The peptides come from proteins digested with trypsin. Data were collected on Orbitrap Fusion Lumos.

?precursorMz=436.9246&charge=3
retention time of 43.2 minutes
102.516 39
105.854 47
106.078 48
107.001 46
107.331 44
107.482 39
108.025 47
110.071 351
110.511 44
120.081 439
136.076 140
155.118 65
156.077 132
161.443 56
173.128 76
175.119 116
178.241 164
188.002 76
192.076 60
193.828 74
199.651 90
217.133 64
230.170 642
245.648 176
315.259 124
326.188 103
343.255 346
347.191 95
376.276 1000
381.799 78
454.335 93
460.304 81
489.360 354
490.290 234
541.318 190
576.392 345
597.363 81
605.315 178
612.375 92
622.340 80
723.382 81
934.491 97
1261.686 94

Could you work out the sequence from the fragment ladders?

The neutral mass is 1307.752 Da for the 3+ precursor at m/z 436.9246.

y series read C-terminus first; origin at water plus a proton (19.018):
y1 376.276: +357.258 = K(+229.16)
y2 489.360: +113.084 = L/I
y3 576.392: +87.032 = S
From the final y ion to the full peptide (MH+): 732.37 = a stretch of undetermined residues

b series, N-terminal residue first, counted from a proton (1.007):
b1 343.255: +342.248 = L/I with the terminal +229.16
b2 490.290: +147.035 = M(+15.99)
b3 605.315: +115.025 = D

b 605.315 plus y 576.392 differs from the neutral mass plus two protons by 128.06 = Q

The matched peptide reads [+229.1629]-LM[+15.9949]DQSLK[+229.1629] and has a calculated mass of 1307.752 Da. The masses do not tell L from I, so that choice is not read from the ladders.

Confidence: confident
Interpreted peaks: 230.170 whole tag, 315.259 a1, 343.255 b1, 376.276 y1, 489.360 y2, 490.290 b2, 541.318 b3-CH4SO, 576.392 y3, 605.315 b3